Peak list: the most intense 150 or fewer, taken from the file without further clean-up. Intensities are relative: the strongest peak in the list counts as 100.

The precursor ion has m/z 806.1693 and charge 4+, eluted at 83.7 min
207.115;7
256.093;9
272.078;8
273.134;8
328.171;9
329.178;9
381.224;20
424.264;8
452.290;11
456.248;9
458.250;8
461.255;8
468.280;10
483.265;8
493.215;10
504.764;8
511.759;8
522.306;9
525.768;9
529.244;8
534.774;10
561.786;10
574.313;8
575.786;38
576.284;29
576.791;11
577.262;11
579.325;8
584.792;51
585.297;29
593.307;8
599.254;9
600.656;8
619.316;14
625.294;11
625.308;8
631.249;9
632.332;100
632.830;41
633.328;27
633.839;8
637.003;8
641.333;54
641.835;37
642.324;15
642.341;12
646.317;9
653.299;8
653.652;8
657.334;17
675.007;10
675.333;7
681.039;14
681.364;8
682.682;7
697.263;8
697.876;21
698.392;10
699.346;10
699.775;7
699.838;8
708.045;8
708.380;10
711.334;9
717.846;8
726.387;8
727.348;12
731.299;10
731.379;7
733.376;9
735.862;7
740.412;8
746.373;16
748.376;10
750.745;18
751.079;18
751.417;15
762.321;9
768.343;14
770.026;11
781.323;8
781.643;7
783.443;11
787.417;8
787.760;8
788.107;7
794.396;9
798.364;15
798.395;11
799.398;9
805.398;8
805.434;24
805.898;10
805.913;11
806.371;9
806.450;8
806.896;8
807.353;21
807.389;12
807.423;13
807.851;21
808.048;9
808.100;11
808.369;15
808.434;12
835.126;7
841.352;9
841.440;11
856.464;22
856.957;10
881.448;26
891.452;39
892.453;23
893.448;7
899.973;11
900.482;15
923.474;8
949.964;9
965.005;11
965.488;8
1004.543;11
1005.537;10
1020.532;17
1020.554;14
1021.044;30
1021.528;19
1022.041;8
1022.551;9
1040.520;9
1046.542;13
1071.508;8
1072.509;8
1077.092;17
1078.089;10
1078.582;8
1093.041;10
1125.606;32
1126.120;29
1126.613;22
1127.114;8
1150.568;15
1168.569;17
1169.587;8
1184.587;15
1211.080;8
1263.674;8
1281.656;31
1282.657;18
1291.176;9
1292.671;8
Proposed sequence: IDINWSDQPILQSPFHVQVLPHFEPHK, fairly confident
Modified residues: none
Elemental formula: C151H221N39O40
Monoisotopic mass: 3220.6458 Da
Error: +0.7 ppm
Share of listed intensity explained: 19%
Bonds covered: 12 of 26
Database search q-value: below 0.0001
Fragment matches:
329.178  y(5)++
381.224  y(3)
452.290  internal QPIL
456.248  b(4)
529.244  internal DINW
625.294  b(5)-NH3
642.324  b(5)
657.334  y(5)
708.380  internal PFHVQV
711.334  b(6)-H2O
750.745  y(19)+++
751.079  y(19)+++ M+1
751.417  y(19)+++ M+2
794.396  y(6)
856.464  y(14)++
891.452  y(7)
892.453  y(7) M+1
899.973  y(15)++
900.482  y(15)++ M+1
1004.543  y(8)
1020.554  y(17)++
1077.092  y(18)++
1125.606  y(19)++
1281.656  y(22)-H2O++

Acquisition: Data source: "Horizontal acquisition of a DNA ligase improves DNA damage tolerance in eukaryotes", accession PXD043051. Source species: Adineta vaga. Sample conditions: material: whole animal soluble protein extract. The sample was digested using trypsin. Instrument used: timsTOF Pro.